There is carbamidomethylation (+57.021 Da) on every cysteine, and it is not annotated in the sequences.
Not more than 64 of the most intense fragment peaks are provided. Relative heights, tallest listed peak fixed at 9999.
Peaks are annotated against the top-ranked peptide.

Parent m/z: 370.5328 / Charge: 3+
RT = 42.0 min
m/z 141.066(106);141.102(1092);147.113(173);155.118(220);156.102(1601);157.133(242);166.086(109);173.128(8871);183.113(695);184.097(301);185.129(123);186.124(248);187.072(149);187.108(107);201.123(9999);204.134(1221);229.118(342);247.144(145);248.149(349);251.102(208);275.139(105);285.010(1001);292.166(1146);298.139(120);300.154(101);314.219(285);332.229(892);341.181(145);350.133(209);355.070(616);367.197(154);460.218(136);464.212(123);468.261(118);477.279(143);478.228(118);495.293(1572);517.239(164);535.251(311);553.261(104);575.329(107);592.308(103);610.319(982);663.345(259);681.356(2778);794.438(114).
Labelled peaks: y1 147.113, internal LA-CO 157.133, internal LA 185.129, y2-H2O 186.124, internal AD 187.072, y2-NH3 187.108, a2 201.123, y2 204.134, b2 229.118, y4++ 248.149, internal YK 292.166, b3-H2O 298.139, internal LAD 300.154, y3-H2O 314.219, y3 332.229, y6++ 341.181, internal ADY 350.133, internal DYKG 464.212, y4-H2O 477.279, internal ADYK 478.228, y4 495.293, y5-H2O 592.308, y5 610.319, y6-H2O 663.345, y6 681.356, y7 794.438
Proposed sequence: DISLADYKGK
Confidence: firm
PTMs: none
Molecular formula: C49H80N12O17
Calculated mass: 1108.5764 Da
Explained intensity: 58%
Bond coverage: 8 of 9
Source protein: Peroxiredoxin-1 (PRDX1, F6S6J4)
Order not shown by the fragments: D1-I2

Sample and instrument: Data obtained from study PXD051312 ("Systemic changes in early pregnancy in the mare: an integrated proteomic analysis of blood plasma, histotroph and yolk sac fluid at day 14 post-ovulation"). The specimen is from Equus caballus. Enzyme used for proteolysis: trypsin. The data were collected using HCD fragmentation.